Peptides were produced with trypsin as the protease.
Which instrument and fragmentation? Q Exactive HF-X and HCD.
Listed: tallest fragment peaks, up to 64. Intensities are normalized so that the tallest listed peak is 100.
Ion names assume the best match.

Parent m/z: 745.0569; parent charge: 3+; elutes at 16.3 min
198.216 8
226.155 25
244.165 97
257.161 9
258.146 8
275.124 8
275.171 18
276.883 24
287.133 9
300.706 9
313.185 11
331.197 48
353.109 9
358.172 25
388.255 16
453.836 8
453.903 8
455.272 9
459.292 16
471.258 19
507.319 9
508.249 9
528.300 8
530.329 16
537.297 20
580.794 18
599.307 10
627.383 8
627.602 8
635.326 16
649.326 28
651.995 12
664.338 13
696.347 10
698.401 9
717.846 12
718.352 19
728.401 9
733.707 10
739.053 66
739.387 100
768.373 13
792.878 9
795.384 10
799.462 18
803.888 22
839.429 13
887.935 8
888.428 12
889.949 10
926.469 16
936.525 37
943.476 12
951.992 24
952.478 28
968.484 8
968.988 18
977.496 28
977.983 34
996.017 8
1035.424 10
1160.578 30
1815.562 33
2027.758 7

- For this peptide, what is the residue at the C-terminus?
  Lysine (K).

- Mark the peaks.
  y2 244.165, y3 331.197, y4 459.292, y5 530.329, y6 627.383, y8 799.462, y9 936.525, y10++ 537.297, y17++ 889.949, b4 455.272, b8 839.429, b9 926.469, b11 1160.578, b11++ 580.794, b12++ 649.326, b13++ 717.846, b14++ 768.373, b15++ 803.888, b17++ 887.935, b18++ 951.992, y2-H2O 226.155, y3-H2O 313.185, b15-NH3++ 795.384, b18-NH3++ 943.476, parent-H2O+++ 739.053, parent-NH3+++ 739.387, int HH 275.124, b13++ M+1 718.352

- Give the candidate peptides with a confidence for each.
    QLGRPASESPHHHTAPAKSPK | 99%

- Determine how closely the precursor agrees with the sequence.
  A theoretical m/z of 745.0577 puts the error at -1.0 ppm.

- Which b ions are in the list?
  b4, b8, b9, b11, b12, b13, b14, b15, b17 and b18.